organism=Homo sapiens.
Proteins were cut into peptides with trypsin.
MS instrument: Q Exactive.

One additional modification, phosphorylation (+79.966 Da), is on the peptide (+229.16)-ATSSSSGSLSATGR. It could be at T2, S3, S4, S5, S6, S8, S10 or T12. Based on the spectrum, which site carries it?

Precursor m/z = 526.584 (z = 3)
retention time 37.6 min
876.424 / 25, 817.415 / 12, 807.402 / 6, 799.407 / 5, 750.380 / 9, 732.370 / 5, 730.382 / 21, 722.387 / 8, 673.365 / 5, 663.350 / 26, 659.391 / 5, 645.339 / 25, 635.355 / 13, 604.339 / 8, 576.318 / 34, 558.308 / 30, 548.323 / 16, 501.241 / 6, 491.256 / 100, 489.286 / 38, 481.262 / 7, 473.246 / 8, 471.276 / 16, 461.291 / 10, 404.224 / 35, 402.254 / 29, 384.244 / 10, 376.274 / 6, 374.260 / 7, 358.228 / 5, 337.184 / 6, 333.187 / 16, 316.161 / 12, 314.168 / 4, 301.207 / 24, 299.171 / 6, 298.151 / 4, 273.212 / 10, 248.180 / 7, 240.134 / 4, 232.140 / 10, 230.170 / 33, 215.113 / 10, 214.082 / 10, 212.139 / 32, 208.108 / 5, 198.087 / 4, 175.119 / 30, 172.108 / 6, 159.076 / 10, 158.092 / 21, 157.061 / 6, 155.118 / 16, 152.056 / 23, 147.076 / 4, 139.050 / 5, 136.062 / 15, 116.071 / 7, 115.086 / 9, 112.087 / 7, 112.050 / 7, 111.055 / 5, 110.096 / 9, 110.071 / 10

The answer is S8, corresponding to (+229.16)-ATSSSSGS(+79.97)LSATGR. b(6) at 750.380 and b(7) at 807.402 can be matched with the modification on S8, but not with it on S6. Supporting ion data: y(5) at 491.256 and y(6) at 604.339. Fit: S8, not S10. The evidence from b(5) at 663.350, b(6) at 750.380 and b(7) at 807.402 fits S8 and not S5.

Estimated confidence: confident
Annotated peaks: 112.087: Imm-R-NH3, 158.092: y(1)-NH3, 159.076: int SA, 175.119: y(1), 215.113: y(2)-NH3, 230.170: tag ion, 232.140: y(2), 273.212: a(1), 301.207: b(1), 316.161: y(3)-NH3, 333.187: y(3), 337.184: y(7)-H3PO4^2, 374.260: a(2), 384.244: b(2)-H2O, 402.254: b(2), 404.224: y(4), 461.291: a(3), 471.276: b(3)-H2O, 473.246: y(5)-H2O, 489.286: b(3), 491.256: y(5), 548.323: a(4), 558.308: b(4)-H2O, 576.318: b(4), 604.339: y(6), 635.355: a(5), 645.339: b(5)-H2O, 663.350: b(5), 673.365: y(7)-H3PO4, 722.387: a(6), 730.382: y(8)-H3PO4, 732.370: b(6)-H2O, 750.380: b(6), 807.402: b(7), 817.415: y(9)-H3PO4, 876.424: b(8)-H3PO4